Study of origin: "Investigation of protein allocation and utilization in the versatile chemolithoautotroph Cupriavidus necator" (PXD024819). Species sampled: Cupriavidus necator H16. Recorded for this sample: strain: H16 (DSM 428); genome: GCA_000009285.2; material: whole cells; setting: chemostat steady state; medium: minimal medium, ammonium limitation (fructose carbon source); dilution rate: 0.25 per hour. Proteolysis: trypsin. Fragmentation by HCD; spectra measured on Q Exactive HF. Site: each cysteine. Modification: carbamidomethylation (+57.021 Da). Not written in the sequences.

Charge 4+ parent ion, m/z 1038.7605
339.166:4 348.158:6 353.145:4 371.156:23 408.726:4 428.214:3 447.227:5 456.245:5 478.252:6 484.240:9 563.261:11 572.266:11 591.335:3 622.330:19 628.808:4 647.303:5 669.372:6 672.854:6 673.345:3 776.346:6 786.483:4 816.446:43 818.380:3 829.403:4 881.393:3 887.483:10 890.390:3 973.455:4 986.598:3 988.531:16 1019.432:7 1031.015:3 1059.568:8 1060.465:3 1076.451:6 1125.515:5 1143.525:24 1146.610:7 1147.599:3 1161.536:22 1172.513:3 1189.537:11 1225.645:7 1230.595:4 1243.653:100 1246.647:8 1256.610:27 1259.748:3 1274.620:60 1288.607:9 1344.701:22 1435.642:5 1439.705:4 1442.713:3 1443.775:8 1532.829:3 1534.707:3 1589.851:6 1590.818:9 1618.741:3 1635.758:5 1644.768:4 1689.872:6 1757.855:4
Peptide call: YVIGHVCSGSTIPASDIYENEGIVM[Oxidation]VTPSATAPQLTETK
Estimated probability: 50%
Close rivals: YVIGHVCSGSTLPASDIYENEGIVM[Oxidation]VTPSATAPQLTETK 50%
The sequence fits with Ile and with Leu.
Observed mass: 4151.013 Da
Matched peaks (top candidate):
339.166 4 ?
348.158 6 M[Oxidation]VT internal
353.145 4 ?
371.156 23 PASD internal
408.726 4 y7++
428.214 3 PSATA internal
447.227 5 VM[Oxidation]VT internal
456.245 5 ?
478.252 6 y4
484.240 9 PASDI internal
563.261 11 ?
572.266 11 b11-H2O++
591.335 3 y5
622.330 19 y12++
628.808 4 b12-H2O++
647.303 5 PASDIY internal
669.372 6 b6
672.854 6 y13++
673.345 3 ?
776.346 6 ?
786.483 4 ?
816.446 43 y7
818.380 3 ?
829.403 4 b7
881.393 3 ?
887.483 10 y8
890.390 3 ?
973.455 4 b9
986.598 3 ?
988.531 16 y9
1019.432 7 ?
1031.015 3 ?
1059.568 8 y10
1060.465 3 ?
1076.451 6 ?
1125.515 5 ?
1143.525 24 b11-H2O
1146.610 7 y11
1147.599 3 ?
1161.536 22 b11
1172.513 3 ?
1189.537 11 ?
1225.645 7 y12-H2O
1230.595 4 ?
1243.653 100 y12
1246.647 8 ?
1256.610 27 b12-H2O
1259.748 3 ?
1274.620 60 b12
1288.607 9 ?
1344.701 22 y13
1435.642 5 ?
1439.705 4 y27++
1442.713 3 b14
1443.775 8 y14
1532.829 3 ?
1534.707 3 ?
1589.851 6 ?
1590.818 9 y15
1618.741 3 ?
1635.758 5 ?
1644.768 4 b16
1689.872 6 y16
1757.855 4 b17